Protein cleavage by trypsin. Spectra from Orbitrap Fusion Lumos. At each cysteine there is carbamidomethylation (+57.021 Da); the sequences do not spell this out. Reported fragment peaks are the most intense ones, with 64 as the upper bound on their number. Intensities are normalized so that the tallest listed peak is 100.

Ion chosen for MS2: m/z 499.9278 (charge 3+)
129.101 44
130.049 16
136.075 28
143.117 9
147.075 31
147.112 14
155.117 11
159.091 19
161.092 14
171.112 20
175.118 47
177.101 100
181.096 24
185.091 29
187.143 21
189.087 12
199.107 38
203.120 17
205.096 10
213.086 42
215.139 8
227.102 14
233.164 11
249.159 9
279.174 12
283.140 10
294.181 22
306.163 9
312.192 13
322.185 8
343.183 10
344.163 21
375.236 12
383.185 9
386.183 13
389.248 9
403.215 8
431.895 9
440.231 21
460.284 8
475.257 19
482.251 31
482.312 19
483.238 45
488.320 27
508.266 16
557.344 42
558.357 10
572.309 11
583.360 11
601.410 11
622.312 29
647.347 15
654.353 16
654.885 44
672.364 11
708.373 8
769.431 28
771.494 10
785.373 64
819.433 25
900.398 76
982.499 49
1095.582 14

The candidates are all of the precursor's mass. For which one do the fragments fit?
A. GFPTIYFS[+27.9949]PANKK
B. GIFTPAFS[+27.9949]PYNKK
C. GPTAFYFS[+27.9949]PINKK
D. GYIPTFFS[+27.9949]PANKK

Choose A, GFPTIYFS[+27.9949]PANKK.

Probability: 90%
Ions assigned: 129.101 (y1-H2O) | 136.075 (imm(Y)) | 147.112 (y1) | 177.101 (a2) | 205.096 (b2) | 279.174 (y5²⁺) | 283.140 (PAN internal) | 294.181 (PTI-H2O internal) | 312.192 (PTI internal) | 389.248 (y3) | 460.284 (y4) | 475.257 (PTIY internal) | 483.238 (y8-NH3²⁺) | 557.344 (y5) | 647.347 (y11²⁺) | 654.353 (y6-H2O) | 672.364 (y6) | 819.433 (y7) | 982.499 (y8) | 1095.582 (y9)